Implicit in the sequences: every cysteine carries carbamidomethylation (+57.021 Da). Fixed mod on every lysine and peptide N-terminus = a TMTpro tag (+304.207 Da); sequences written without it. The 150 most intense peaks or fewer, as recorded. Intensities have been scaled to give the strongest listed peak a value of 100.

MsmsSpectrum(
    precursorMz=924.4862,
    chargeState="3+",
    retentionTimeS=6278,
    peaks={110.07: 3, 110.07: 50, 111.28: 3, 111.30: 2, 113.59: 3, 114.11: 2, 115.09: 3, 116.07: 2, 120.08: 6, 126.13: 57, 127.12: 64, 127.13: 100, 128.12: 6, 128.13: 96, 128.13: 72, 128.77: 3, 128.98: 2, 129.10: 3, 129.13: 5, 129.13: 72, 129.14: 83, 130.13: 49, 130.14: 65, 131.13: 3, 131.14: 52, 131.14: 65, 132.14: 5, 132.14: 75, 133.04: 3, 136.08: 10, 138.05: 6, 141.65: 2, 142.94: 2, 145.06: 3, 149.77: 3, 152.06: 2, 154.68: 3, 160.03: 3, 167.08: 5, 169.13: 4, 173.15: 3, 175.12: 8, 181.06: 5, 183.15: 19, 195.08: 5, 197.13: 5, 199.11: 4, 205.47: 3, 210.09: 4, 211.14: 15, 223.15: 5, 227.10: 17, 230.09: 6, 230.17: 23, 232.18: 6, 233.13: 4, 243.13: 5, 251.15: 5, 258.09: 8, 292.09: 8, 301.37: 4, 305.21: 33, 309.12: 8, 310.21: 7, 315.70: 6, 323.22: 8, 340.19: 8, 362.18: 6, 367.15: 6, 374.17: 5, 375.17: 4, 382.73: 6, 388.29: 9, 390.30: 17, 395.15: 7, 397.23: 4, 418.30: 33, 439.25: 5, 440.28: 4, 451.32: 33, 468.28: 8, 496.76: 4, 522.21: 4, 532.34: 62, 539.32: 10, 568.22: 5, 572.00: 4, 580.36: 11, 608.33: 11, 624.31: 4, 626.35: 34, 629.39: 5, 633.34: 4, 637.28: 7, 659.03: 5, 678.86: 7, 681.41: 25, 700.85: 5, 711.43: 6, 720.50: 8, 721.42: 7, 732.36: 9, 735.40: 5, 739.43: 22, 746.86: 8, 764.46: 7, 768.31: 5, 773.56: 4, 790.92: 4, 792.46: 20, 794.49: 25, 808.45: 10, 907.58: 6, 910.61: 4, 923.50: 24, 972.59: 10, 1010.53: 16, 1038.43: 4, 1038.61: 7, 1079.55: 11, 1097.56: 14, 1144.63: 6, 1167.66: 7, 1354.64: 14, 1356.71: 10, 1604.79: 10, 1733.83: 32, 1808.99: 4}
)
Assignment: INPYMSSPCHIEMILTEK
Certainty: very high, 99%
Mods: only the fixed ones | Elemental formula: C110[13C]14H201N25[15N]4O35S3 | Mass error: +0.5 ppm | Matched intensity: 72% | Bond coverage: 14 of 17 | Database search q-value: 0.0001 | Neutral mass: 2770.437 Da
Labelled peaks: 110.07 is H immonium, 126.13 is reporter ion, 127.12 is reporter ion, 127.13 is reporter ion, 128.12 is reporter ion, 128.13 is reporter ion, 128.13 is reporter ion, 129.13 is reporter ion, 129.13 is reporter ion, 129.14 is reporter ion, 130.13 is reporter ion, 130.14 is reporter ion, 131.13 is reporter ion, 131.14 is reporter ion, 131.14 is reporter ion, 132.14 is reporter ion, 132.14 is reporter ion, 133.04 is C(cam) immonium, 136.08 is Y immonium, 223.15 is internal-HI-CO, 230.09 is internal-PC-CO, 243.13 is internal-IE, 251.15 is internal-HI, 258.09 is internal-PC, 305.21 is cleaved tag, 374.17 is internal-IEM, 375.17 is internal-NPY, 390.30 is a1, 395.15 is internal-PCH, 418.30 is b1, 451.32 is y1, 532.34 is b2, 580.36 is y2, 629.39 is b3, 637.28 is internal-PCHIE, 681.41 is y3, 764.46 is a4, 768.31 is internal-PCHIEM, 792.46 is b4, 794.49 is y4, 907.58 is y5, 1010.53 is b6, 1038.61 is y6, 1079.55 is b7-H2O, 1097.56 is b7, 1167.66 is y7, 1354.64 is b9, 1604.79 is b11, 1733.83 is b12

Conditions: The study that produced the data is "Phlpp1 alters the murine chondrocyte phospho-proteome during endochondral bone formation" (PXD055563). The origin of the sample is Mus musculus. Sample conditions: material: chondrocytes; extract: total protein (unenriched); fraction: 11. The protease here was trypsin. Run on Orbitrap Fusion Lumos.